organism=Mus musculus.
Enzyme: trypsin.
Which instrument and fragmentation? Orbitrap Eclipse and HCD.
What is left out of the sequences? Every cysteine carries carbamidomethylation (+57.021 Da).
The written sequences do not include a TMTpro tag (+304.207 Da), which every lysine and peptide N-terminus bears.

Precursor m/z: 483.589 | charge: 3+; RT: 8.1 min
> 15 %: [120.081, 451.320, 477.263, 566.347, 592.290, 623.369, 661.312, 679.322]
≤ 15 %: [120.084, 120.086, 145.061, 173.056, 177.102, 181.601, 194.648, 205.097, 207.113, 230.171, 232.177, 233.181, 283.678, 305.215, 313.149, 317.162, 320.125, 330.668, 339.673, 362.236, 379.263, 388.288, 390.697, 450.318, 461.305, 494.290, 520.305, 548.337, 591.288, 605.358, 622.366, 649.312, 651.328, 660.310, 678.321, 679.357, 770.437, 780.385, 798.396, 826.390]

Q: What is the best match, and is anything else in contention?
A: GDDSFGDK, very strong

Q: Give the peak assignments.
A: 120.081 imm F, 145.061 internal GD-CO, 173.056 internal GD, 177.102 internal FG-CO, 205.097 internal FG, 283.678 y2++, 305.215 whole tag, 320.125 internal FGD, 362.236 b1, 451.320 y1, 477.263 b2, 548.337 y2-H2O, 566.347 y2, 592.290 b3, 605.358 y3-H2O, 623.369 y3, 651.328 a4, 661.312 b4-H2O, 679.322 b4, 770.437 y4, 798.396 a5, 826.390 b5

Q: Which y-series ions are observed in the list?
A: y1, y2, y3 and y4.

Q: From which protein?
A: Eukaryotic translation initiation factor 4B (Eif4b, Q8BGD9), residues 216 to 223.

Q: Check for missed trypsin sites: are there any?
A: It has none.

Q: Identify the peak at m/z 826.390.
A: At m/z 826.390 the ion is b5, which denotes the first 5 residues (GDDSF), charge 1+.